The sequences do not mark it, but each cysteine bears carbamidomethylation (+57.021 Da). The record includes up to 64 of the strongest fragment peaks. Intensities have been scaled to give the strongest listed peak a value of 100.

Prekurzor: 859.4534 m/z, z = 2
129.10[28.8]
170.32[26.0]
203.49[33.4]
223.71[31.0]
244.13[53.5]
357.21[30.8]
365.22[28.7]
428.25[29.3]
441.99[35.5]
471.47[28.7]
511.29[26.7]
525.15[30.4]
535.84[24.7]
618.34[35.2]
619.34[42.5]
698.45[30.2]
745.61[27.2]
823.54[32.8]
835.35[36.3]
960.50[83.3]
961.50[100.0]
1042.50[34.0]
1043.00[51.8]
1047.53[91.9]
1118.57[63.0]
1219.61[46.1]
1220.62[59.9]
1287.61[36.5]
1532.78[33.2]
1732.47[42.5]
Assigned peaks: 129.10: y1-H2O; 244.13: int ATA; 357.21: b4; 428.25: b5; 618.34: y6; 960.50: y10; 961.50: y10 13C; 1047.53: y11; 1118.57: y12; 1219.61: y13; 1220.62: y13 13C
Sequences that fit:
  LATAAATASPSASPSSTVK, high
PTMs: none; Elemental formula: C72H124N20O28; Calculated mass: 1716.8894 Da; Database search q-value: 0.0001

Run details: Sampled organism(s): Sparus aurata. Digest: trypsin. MS/MS acquired on Q Exactive.